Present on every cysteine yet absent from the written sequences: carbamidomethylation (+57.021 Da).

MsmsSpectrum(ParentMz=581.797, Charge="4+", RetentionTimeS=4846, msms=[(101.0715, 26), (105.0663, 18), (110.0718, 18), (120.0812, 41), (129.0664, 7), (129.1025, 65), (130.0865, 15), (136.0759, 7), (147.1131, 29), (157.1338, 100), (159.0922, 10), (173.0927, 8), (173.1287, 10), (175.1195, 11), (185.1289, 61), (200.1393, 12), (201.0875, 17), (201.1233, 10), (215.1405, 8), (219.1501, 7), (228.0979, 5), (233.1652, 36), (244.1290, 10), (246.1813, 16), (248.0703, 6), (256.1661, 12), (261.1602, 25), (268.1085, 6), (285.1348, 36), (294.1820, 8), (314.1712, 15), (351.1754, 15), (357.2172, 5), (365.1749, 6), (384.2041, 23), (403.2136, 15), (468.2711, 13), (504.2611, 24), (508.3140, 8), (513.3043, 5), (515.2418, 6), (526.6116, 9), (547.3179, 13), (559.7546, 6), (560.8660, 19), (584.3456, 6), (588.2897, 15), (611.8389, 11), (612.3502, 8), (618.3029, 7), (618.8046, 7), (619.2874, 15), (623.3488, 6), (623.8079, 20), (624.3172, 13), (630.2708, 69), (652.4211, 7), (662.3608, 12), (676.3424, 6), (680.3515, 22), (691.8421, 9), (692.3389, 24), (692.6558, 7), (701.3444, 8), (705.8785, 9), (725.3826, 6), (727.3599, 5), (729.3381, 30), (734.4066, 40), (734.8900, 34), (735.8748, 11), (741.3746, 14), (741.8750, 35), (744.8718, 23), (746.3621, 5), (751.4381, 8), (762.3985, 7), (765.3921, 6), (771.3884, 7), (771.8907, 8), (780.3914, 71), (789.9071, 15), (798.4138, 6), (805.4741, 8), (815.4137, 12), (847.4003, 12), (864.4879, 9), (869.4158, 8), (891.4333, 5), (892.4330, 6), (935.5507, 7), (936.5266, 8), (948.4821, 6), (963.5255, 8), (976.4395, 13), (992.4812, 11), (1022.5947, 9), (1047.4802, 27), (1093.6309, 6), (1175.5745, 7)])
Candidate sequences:
* FHVMDVQGSTEASAIKDYVVK (confidence 0.99)
Formula: C103H162N26O33S
Explained intensity: 35%
Protein's organism: Mus musculus
Order not fixed by the main ion series: F1-H2, Q7-G8, A14-I15
Peak labels:
- imm(Q), 101.0715
- imm(H), 110.0718
- imm(F), 120.0812
- y(1)-H2O, 129.1025
- y(1)-NH3, 130.0865
- imm(Y), 136.0759
- y(1), 147.1131
- y(3)++, 173.1287
- y(2), 246.1813
- b(2), 285.1348
- b(6)++, 365.1749
- b(3), 384.2041
- y(4), 508.3140
- b(4), 515.2418
- y(10)++, 547.3179
- y(11)++, 611.8389
- y(5), 623.3488
- b(5), 630.2708
- y(12)++, 662.3608
- a(6), 701.3444
- y(13)++, 705.8785
- y(14)-H2O++, 725.3826
- b(6), 729.3381
- y(6)-NH3, 734.4066
- y(6), 751.4381
- y(15)-NH3++, 789.9071
- y(15)++, 798.4138
- y(8), 935.5507
- y(9), 1022.5947
- y(10), 1093.6309

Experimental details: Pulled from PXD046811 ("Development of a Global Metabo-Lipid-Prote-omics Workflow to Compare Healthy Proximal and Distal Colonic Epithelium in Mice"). The specimen is from Mus musculus. Conditions of this sample: genotype: wild type; health: healthy. Digestion protease: trypsin. MS instrument: Q Exactive HF-X | fragmentation: HCD.